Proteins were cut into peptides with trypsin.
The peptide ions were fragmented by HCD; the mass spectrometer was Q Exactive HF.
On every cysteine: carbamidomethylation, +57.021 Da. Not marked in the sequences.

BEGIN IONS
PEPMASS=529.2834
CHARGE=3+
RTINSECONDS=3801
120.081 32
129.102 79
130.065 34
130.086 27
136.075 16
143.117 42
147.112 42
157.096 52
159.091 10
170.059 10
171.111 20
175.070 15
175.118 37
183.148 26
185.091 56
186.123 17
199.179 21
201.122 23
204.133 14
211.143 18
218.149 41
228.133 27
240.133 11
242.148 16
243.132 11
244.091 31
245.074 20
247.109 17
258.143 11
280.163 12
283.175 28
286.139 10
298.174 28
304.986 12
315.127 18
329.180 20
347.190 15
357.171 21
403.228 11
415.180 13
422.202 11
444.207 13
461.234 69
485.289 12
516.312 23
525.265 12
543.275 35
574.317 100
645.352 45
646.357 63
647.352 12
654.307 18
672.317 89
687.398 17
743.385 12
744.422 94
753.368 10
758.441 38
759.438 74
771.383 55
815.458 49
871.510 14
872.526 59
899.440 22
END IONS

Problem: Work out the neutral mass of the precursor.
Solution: 1584.828 Da, the result of (m/z minus 1.00728) times 3.

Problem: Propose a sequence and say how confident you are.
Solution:
#1 KEGLDEVAGIINEAK	0.99

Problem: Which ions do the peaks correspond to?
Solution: y1 147.112; y2 218.149; y3 347.190; y4 461.234; y5 574.317; y6 687.398; y7 744.422; y8 815.458; b2 258.143; b5 543.275; b6 672.317; b7 771.383; b9 899.440; y1-H2O 129.102; y1-NH3 130.086; y2-NH3 201.122; y3-H2O 329.180; y4-NH3 444.207; b2-H2O 240.133; b5-H2O 525.265; b6-H2O 654.307; b7-H2O 753.368; a7 743.385; int(GL-CO) 143.117; int(GL) 171.111; int(IN) 228.133; int(AGI) 242.148; int(NE) 244.091; int(DE) 245.074; int(GLD) 286.139; int(NEA) 315.127; int(EGLD) 415.180

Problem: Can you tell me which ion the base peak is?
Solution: At m/z 574.317: y5, corresponding to the last 5 residues (INEAK), charge 1+.

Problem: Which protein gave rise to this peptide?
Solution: Cytoskeleton-associated protein 5 (Ckap5, A2AGT5), residues 878 to 892.